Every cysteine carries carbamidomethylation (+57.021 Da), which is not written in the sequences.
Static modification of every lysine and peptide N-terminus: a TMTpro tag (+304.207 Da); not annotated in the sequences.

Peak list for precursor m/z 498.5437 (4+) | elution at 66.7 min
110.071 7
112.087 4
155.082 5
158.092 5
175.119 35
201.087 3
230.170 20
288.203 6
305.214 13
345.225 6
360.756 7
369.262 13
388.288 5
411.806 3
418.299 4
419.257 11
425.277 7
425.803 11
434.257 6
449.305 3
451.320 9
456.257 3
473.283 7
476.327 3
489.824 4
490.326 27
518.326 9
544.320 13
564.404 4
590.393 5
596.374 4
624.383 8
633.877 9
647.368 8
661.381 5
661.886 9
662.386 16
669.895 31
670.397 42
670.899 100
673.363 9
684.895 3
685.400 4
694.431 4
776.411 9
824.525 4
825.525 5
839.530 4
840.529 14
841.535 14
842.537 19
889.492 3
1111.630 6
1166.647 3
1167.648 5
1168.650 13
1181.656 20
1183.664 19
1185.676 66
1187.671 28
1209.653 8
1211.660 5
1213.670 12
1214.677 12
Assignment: KLEPGGGAEAQAVR (prob. 0.99)
PTMs: only the fixed ones | Monoisotopic mass: 1990.1457 Da | Explained intensity: 20% | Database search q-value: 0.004 | Neutral mass: 1990.146 Da | Specificity: one end was not made by the enzyme
Peak assignments:
175.119 y1
345.225 y3
473.283 y4
544.320 y5
673.363 y6
369.262 b1++
425.803 b2++
490.326 b3++
624.383 b7++
158.092 y1-NH3
456.257 y4-NH3
112.087 imm. R-NH3
305.214 tag ion

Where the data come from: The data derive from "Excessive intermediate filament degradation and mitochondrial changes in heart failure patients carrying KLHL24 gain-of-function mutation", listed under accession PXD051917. Sample from Homo sapiens. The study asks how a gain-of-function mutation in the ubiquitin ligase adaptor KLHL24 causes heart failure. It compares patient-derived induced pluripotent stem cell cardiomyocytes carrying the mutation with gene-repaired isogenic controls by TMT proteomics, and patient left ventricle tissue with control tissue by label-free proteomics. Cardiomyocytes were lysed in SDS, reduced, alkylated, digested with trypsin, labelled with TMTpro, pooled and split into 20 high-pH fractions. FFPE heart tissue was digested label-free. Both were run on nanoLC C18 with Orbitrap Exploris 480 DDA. For digestion, trypsin was used. The peptide ions were fragmented by HCD; the mass spectrometer was Orbitrap Exploris 480.